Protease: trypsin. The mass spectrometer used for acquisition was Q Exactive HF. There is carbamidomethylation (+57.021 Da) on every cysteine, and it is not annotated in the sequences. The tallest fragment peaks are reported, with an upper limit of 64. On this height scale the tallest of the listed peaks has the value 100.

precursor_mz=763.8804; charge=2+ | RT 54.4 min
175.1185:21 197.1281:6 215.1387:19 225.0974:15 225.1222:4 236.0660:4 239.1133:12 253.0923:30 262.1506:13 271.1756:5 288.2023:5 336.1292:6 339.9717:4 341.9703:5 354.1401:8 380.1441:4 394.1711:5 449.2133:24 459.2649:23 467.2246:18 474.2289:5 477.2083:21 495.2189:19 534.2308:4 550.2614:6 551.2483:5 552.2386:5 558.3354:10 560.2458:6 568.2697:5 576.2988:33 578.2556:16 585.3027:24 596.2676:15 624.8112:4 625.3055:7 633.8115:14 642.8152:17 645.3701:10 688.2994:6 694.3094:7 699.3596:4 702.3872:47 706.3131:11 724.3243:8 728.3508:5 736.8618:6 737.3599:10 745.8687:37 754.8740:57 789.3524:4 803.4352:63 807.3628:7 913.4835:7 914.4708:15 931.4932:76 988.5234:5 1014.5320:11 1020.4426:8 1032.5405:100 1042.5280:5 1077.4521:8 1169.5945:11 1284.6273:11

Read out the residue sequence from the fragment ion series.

At charge 2+, a precursor m/z of 763.8804 gives a neutral mass of 1525.746 Da.

Here is the y series, read from the C-terminus and starting from water plus a proton (19.018):
y1 175.1185: +156.1007 = R
y2 288.2023: +113.0838 = L/I
y4 459.2649: +171.0626 = a mass that would fit G + N
y5 558.3354: +99.0705 = V
y6 645.3701: +87.0347 = S
y7 702.3872: +57.0171 = G
y8 803.4352: +101.0480 = T
y9 931.4932: +128.0580 = Q
y10 1032.5405: +101.0473 = T
y11 1169.5945: +137.0540 = H
y12 1284.6273: +115.0328 = D
The gap from the last y ion to the whole peptide (MH+) is 242.13, which corresponds to a mass that would fit E + L/I, or K + N

b ions, from the N-terminus, starting at a proton (1.007):
b? 495.2189: +494.2116 = an open gap
b? 596.2676: +101.0487 = T
b? 724.3243: +128.0567 = Q

Reading, N- to C-terminus: <gap 242.13>DHTQTGSV<gap 171.0626>LR (unresolved stretches are given as masses). L = Leu or Ile.

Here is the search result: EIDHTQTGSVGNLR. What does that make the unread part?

EI accounts for the 242.13 gap (calc. 242.127).
GN accounts for the 171.0626 gap (calc. 171.064).
Its calculated mass is 1525.748 Da, and the precursor gives 1525.746.

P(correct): 99%
Peak annotations: 1032.5405 -> y10, 931.4932 -> y9, 803.4352 -> y8, 754.8740 -> precursor-H2O++, 702.3872 -> y7, 576.2988 -> y11-H2O++, 253.0923 -> internal DH, 585.3027 -> y11++, 459.2649 -> y4, 477.2083 -> b4-H2O, 175.1185 -> y1, 495.2189 -> b4, 215.1387 -> a2, 467.2246 -> a4, 642.8152 -> y12++, 578.2556 -> b5-H2O, 914.4708 -> y9-NH3, 225.0974 -> internal DH-CO, 596.2676 -> b5, 633.8115 -> y12-H2O++, 239.1133 -> internal HT, 706.3131 -> b6-H2O, 1284.6273 -> y12, 1169.5945 -> y11, 1014.5320 -> y10-H2O, 558.3354 -> y5, 645.3701 -> y6, 354.1401 -> internal DHT, 724.3243 -> b6, 913.4835 -> y9-H2O, 807.3628 -> b7-H2O, 336.1292 -> internal DHT-H2O, 568.2697 -> a5, 271.1756 -> y2-NH3, 288.2023 -> y2, 699.3596 -> y13++, 225.1222 -> b2-H2O